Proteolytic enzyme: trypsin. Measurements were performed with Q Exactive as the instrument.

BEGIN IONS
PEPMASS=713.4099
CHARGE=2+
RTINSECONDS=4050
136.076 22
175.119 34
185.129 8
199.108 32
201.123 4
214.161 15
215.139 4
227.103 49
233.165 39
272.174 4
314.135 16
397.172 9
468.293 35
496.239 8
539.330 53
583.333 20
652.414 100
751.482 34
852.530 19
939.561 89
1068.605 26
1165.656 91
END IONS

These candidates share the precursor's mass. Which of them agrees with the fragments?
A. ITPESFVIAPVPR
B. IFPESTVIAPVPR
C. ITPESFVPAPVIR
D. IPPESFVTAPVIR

Candidate B. The b and y ion matches total 7 for A, 11 for B, 4 for C and 1 for D.

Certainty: firm, 99%
Annotation: y1 (175.119); IA internal (185.129); PE-CO internal (199.108); TV internal (201.123); PE internal (227.103); a2 (233.165); y2 (272.174); PES internal (314.135); y4 (468.293); y5 (539.330); y11++ (583.333); y6 (652.414); y7 (751.482); y8 (852.530); y9 (939.561); y10 (1068.605); y11 (1165.656)